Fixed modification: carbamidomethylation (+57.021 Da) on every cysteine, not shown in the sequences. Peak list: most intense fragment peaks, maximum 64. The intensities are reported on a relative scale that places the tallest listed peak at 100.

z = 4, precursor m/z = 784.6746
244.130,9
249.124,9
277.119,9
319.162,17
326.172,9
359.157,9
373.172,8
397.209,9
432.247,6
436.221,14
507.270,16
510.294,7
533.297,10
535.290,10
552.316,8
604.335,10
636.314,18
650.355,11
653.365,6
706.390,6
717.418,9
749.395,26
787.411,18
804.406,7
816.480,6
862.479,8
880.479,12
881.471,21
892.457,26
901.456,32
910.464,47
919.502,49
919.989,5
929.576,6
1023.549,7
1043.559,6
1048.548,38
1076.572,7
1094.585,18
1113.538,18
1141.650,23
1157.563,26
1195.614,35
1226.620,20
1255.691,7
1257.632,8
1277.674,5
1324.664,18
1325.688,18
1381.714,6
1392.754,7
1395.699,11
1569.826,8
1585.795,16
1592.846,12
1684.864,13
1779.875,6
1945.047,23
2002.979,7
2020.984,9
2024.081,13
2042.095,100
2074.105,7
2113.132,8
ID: QGPGLVTAADIAPPAGVEVHNPDLVLATLN(deam)GK - 95%
PTMs: deamidation on N30 | Theoretical neutral mass: 3134.6612 Da | Error: +2.6 ppm | Bonds covered: 16 of 31 | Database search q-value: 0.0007 | Organism: Streptomyces rimosus | Observed mass: 3134.669 Da | Residues whose order the peaks leave open: Q1-V6, A8-D10, P14-V19, P22-D23, N30-K32
Ion assignments: internal-TAA 244.13 | y3 319.16 | internal-PDL 326.17 | internal-TAAD 359.16 | internal-DIAP 397.21 | y4 432.25 | b5-NH3 436.22 | y5 533.30 | b6-NH3 535.29 | b6 552.32 | y6 604.34 | b7 653.37 | b8-H2O 706.39 | y7 717.42 | y8 816.48 | y17-NH3++ 880.48 | b10-H2O 892.46 | b10 910.46 | y9 929.58 | b11 1023.55 | y21-NH3++ 1048.55 | b12-H2O 1076.57 | b12 1094.59 | y11 1141.65 | y12 1255.69 | y13 1392.75 | y19 1945.05 | y20-H2O 2024.08 | y20 2042.10 | b22-H2O 2074.11 | y21 2113.13

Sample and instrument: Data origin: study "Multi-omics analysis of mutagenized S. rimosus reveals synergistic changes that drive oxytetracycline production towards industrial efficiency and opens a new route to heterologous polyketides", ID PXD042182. Source species: Streptomyces rimosus subsp. rimosus. Experimental condition: material: cells. Protein digestion was performed with trypsin. Spectra from Q Exactive HF. These are deconvoluted peaks, so an ion of higher charge, the precursor included, can appear at its 1+ m/z.